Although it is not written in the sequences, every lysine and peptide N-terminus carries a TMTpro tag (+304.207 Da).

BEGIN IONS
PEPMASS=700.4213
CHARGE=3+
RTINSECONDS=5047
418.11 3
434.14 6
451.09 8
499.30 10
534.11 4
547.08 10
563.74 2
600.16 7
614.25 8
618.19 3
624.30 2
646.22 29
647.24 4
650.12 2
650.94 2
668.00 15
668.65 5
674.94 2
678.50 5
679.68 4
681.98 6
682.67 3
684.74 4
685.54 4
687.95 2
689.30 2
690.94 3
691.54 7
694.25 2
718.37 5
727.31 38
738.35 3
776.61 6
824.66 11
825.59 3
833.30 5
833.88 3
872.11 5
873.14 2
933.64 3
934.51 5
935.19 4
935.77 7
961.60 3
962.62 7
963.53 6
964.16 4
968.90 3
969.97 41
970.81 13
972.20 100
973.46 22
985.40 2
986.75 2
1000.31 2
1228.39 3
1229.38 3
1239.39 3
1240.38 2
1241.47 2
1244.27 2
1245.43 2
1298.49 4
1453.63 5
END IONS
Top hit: ELVPETENKK - almost certain, 99%
PTMs: only the fixed ones; Calculated monoisotopic mass: 2098.2456 Da; Explained intensity: 31%; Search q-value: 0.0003; Measured neutral mass: 2098.242 Da
Peak identities: 451.09: y1, 499.30: y3^2+, 547.08: b2, 614.25: y5^2+, 618.19: a3, 646.22: b3, 647.24: b3 M+1, 727.31: y7^2+, 824.66: b9^2+ or y9-H2O^2+, 833.30: y9^2+, 973.46: b6, 1453.63: y7

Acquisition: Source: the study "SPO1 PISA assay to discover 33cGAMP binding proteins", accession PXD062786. The sample under study is from Bacillus phage SPO1. Sample details: material: phage-infected cell lysate; extract: soluble protein after heat treatment (PISA); multiplexed conditions: buffer control, 3′3′-cGAMP 200 µM, 3′3′-cGG 200 µM; heat gradient 48–58 °C. enzyme=trypsin. Data were collected with CID fragmentation on Orbitrap Eclipse. Fragment tolerance: 0.5 m/z.